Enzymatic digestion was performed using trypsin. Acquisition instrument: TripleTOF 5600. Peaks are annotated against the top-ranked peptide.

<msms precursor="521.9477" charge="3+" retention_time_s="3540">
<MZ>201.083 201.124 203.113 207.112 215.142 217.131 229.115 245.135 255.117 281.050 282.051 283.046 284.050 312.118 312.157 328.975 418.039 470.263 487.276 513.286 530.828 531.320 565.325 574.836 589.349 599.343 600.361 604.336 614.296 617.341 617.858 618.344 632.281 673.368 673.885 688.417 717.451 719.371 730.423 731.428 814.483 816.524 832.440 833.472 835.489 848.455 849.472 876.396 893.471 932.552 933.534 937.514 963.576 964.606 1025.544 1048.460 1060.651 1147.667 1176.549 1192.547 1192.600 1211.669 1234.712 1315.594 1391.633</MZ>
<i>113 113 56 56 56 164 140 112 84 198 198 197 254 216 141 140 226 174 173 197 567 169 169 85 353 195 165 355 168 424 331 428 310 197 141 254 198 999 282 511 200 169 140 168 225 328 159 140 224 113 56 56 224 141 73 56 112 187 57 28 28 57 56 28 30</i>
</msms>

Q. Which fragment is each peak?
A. y6 (717.451); y7 +V (816.524); y8 +F (963.576); y9 +P (1060.651); y9^2 (530.828); y10 +S (1147.667); y11 +S (1234.712); y11^2 (617.858); b11 (1176.549); y12-H2O^2 (673.368); b3-H2O (312.118)

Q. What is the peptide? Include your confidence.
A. EAESSPFVESLLKK
Est. probability: 0.99
Not ruled out: none in contention

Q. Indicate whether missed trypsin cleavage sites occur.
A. 1, after K13.